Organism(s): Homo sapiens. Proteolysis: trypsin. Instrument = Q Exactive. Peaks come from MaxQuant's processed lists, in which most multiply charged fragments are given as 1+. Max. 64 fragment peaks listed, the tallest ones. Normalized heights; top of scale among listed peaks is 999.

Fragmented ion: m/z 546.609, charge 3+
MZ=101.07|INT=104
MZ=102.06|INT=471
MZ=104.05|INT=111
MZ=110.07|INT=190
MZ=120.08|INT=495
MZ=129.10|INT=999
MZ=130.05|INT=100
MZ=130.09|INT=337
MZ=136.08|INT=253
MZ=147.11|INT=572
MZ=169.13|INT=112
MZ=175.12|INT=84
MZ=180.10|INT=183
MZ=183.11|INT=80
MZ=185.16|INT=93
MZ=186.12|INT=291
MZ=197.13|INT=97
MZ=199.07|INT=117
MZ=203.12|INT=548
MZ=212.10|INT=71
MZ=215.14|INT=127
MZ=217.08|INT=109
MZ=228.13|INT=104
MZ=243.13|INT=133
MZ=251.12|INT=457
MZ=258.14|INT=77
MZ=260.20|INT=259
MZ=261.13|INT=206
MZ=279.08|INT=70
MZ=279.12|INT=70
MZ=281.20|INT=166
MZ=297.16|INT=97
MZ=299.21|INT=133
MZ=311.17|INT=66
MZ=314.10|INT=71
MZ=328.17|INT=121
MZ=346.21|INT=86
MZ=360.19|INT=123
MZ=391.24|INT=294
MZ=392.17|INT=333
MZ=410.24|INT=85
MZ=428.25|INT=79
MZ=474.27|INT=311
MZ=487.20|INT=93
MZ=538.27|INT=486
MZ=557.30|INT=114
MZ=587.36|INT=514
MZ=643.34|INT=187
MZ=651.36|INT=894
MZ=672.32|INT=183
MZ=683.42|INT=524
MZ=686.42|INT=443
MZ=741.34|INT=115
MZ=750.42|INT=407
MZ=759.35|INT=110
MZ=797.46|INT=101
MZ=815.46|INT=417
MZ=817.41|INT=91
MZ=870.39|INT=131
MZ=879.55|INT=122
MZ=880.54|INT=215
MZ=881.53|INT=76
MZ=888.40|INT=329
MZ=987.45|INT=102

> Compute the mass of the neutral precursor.
Take the m/z, subtract 1.00728, multiply what remains by 3, and you get 1636.805 Da.

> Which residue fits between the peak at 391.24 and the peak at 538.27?
Gap of 147.03 observed, consistent with residue mass 147.04 for methionine (M) with oxidation.

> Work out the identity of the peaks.
147.11 (y1), 260.20 (y2), 391.24 (y3), 538.27 (y4), 651.36 (y5), 750.42 (y6), 186.12 (b2), 299.21 (b3), 428.25 (b4), 557.30 (b5), 672.32 (b6), 759.35 (b7), 888.40 (b8), 987.45 (b9), 129.10 (y1-H2O), 130.09 (y1-NH3), 474.27 (y4-CH4SO), 261.13 (y4-NH3++), 587.36 (y5-CH4SO), 686.42 (y6-CH4SO), 815.46 (y7-CH4SO), 281.20 (b3-H2O), 410.24 (b4-H2O), 741.34 (b7-H2O), 870.39 (b8-H2O), 360.19 (VLM(ox) internal), 392.17 (LM(ox)M internal), 487.20 (IEED internal), 102.06 (imm E), 104.05 (imm M)

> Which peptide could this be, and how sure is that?
GKIEEDSEVLM(ox)MIK
Probability correct: 0.95

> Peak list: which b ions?
b2, b3, b4, b5, b6, b7, b8 and b9.

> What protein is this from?
Protein CutA (CUTA, O60888), residues 111 to 124.